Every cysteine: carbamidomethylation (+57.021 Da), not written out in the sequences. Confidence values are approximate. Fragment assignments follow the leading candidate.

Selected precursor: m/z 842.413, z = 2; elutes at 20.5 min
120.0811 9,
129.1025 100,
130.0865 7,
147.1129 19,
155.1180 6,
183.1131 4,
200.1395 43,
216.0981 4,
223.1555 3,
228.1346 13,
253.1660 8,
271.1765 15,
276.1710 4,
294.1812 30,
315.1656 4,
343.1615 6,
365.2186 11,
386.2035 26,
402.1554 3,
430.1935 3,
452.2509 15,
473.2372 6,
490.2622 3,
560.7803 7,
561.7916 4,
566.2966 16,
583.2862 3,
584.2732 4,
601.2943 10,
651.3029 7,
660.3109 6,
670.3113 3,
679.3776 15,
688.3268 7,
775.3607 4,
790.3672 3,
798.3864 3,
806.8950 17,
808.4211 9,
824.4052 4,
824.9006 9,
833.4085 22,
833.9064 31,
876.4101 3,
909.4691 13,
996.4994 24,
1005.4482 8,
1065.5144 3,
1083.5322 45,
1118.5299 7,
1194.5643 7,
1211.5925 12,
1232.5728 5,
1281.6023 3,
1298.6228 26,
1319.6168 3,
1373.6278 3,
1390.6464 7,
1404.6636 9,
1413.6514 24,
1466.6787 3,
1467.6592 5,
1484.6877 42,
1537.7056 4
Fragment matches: 147.1129 [y1 +K], 294.1812 [y2 +F], 365.2186 [y3 +A], 452.2509 [y4 +S], 566.2966 [y5 +N], 679.3776 [y6 +L], 808.4211 [y7 +E], 909.4691 [y8 +T], 996.4994 [y9 +S], 1083.5322 [y10 +S], 1211.5925 [y11 +Q], 1298.6228 [y12 +S], 1413.6514 [y13 +D], 1484.6877 [y14 +A], 806.8950 [y15++ +K], 200.1395 [b2 +AK], 271.1765 [b3 +A], 386.2035 [b4 +D], 473.2372 [b5 +S], 601.2943 [b6 +Q], 688.3268 [b7 +S], 775.3607 [b8 +S], 876.4101 [b9 +T], 1005.4482 [b10 +E], 1118.5299 [b11 +L], 1232.5728 [b12 +N], 1319.6168 [b13 +S], 660.3109 [b13++], 1390.6464 [b14 +A], 1537.7056 [b15 +F], 129.1025 [y1-H2O], 130.0865 [y1-NH3], 276.1710 [y2-H2O], 1065.5144 [y10-H2O], 1194.5643 [y11-NH3], 1281.6023 [y12-NH3], 1466.6787 [y14-H2O], 1467.6592 [y14-NH3], 798.3864 [y15-NH3++], 183.1131 [b2-NH3], 253.1660 [b3-H2O], 583.2862 [b6-H2O], 584.2732 [b6-NH3], 670.3113 [b7-H2O], 430.1935 [b9-NH3++], 651.3029 [b13-H2O++], 1373.6278 [b14-NH3], 833.4085 [precursor-H2O++], 833.9064 [precursor-NH3++], 216.0981 [int(SQ)], 228.1346 [int(LN)], 315.1656 [int(KAD)], 120.0811 [Imm-F]
Sequence: AKADSQSSTELNSAFK
Certainty: 99%
Mods: none | Intensity explained: 93% | Neutral mass: 1682.811 Da | Specificity: one end was not made by the enzyme | Residues whose order the peaks leave open: none

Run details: The sample was taken from Photorhabdus laumondii. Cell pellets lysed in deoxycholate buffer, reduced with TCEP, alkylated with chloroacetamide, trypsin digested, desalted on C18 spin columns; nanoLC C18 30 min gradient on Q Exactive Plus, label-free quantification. The protease here was trypsin.